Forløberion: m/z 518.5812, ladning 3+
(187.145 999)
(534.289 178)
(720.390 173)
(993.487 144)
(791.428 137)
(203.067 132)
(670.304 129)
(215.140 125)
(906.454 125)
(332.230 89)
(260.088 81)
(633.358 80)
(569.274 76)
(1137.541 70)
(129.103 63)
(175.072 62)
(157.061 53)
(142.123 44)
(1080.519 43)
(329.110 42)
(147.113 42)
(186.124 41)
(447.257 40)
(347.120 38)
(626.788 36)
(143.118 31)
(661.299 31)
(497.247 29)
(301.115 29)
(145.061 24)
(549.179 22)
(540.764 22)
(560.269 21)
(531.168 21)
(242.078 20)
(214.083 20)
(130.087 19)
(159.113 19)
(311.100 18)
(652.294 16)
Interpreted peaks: {"147.113": "y1 +K", "332.230": "y3 +GK", "447.257": "y4 +D", "534.289": "y5 +S", "633.358": "y6 +V", "720.390": "y7 +S", "791.428": "y8 +A", "906.454": "y9 +D", "993.487": "y10 +S", "497.247": "y10 2+", "1080.519": "y11 +S", "540.764": "y11 2+", "1137.541": "y12 +G", "569.274": "y12 2+", "626.788": "y13 2+ +D", "670.304": "y14 2+ +S", "215.140": "b2 +TI", "129.103": "y1-H2O", "130.087": "y1-NH3", "560.269": "y12-H2O 2+", "661.299": "y14-H2O 2+", "187.145": "a2", "145.061": "internal-GS", "157.061": "internal-SS-H2O", "175.072": "internal-SS", "186.124": "internal-GK", "203.067": "internal-SD", "242.078": "internal-SDG-H2O", "260.088": "internal-SDG", "347.120": "internal-SDGS"}
Top hit: TISDGSSDASVSDGKK
Confidence: 0.99
Alternatives: none close
Formula: C61H104N18O29
Monoisotopic mass: 1552.7217 Da
Precursor error: +0.1 ppm
Matched intensity: 92%
Backbone bonds with an ion: 13 of 15
Cleavage: one end was not made by the enzyme
Order taken from the database: T1-I2, G14-K15

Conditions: Material from Arabidopsis thaliana was analysed. Enzyme used for proteolysis: trypsin. These are HCD spectra acquired on Orbitrap Exploris 480.